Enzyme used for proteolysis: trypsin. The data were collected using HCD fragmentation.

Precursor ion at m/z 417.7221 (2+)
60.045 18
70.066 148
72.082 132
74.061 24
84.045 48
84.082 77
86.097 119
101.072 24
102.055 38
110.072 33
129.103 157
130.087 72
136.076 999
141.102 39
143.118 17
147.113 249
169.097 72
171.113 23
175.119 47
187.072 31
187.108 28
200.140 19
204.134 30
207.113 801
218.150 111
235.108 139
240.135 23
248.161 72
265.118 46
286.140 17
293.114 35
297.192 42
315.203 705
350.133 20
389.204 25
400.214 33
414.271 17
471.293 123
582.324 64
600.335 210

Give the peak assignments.
147.113 [y1], 218.150 [y2], 315.203 [y3], 414.271 [y4], 471.293 [y5], 600.335 [y6], 235.108 [b2], 129.103 [y1-18], 130.087 [y1-17], 200.140 [y2-18], 297.192 [y3-18], 582.324 [y6-18], 207.113 [a2], 141.102 [int. PA-28], 169.097 [int. PA], 187.072 [int. EG], 265.118 [int. YE-28], 286.140 [int. EGV], 293.114 [int. YE], 350.133 [int. YEG], 70.066 [immonium P], 72.082 [immonium V], 84.045 [immonium E-18], 84.082 [immonium K-17], 102.055 [immonium E], 136.076 [immonium Y]

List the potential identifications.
{"AYEGVPAK": "confident, 99%"}

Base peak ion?
The peak at m/z 136.076 belongs to immonium Y, i.e. the immonium ion of tyrosine.

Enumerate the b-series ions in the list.
b2.